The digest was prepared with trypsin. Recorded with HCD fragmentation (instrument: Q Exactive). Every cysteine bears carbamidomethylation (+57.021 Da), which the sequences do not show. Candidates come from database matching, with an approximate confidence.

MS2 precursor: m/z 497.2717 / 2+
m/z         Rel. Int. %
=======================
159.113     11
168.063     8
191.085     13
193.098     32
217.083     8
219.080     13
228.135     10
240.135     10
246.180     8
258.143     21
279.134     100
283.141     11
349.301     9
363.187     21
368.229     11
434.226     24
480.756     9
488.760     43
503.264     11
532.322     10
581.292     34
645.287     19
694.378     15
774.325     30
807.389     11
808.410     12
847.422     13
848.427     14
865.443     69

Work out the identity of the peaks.
363.19 -> y3, 434.23 -> y4, 581.29 -> y5, 694.38 -> y6, 808.41 -> y7, 865.44 -> y8, 847.42 -> b8, 258.14 -> y2-H2O, 848.43 -> y8-NH3, 283.14 -> b3-NH3, 488.76 -> precursor-NH3 2+, 217.08 -> int. SE, 228.14 -> int. NL

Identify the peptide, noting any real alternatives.
KGNLFASEK (0.99)

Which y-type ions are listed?
y3, y4, y5, y6, y7 and y8.

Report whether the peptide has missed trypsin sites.
1 altogether: after K1.